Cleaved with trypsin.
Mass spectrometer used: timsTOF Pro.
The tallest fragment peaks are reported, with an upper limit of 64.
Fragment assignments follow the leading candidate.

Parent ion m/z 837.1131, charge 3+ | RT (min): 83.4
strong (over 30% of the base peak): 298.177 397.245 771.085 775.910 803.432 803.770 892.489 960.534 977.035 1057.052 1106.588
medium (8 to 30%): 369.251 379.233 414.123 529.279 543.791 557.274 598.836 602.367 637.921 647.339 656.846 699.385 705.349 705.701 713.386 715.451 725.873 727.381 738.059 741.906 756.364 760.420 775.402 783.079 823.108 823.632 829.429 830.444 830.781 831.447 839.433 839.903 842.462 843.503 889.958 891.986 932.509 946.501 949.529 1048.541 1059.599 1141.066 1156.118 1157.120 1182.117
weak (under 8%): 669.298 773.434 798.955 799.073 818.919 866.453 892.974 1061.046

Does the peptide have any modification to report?
Yes - carbamidomethylation on C5.

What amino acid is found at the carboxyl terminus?
The residue is lysine (K).

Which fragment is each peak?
{"y6": 647.34, "y7 +L": 760.42, "y9 +SI": 960.53, "y10 +V": 1059.60, "y11++ +H": 598.84, "y17++": 891.99, "y19++ +GI": 977.04, "y20++ +C(cam)": 1057.05, "y21++ +V": 1106.59, "y21+++": 738.06, "y22++ +V": 1156.12, "y22+++": 771.09, "y23+++ +P": 803.43, "b3 +TPV": 298.18, "b4 +V": 397.25, "b5 +C(cam)": 557.27, "b7 +GI": 727.38, "b14++": 725.87, "b15++ +V": 775.40, "b16++ +S": 818.92, "b23++": 1182.12, "y20-NH3++": 1048.54, "b4-H2O": 379.23, "b17-H2O++": 866.45, "a4": 369.25, "a5": 529.28, "a7": 699.39, "precursor-NH3+++": 831.45, "b15++ isotope": 775.91, "y23+++ isotope": 803.77, "y17++ isotope": 892.49}

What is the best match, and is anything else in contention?
  TPVVC(cam)GITSLGLDHVSILGNTIDK (0.99)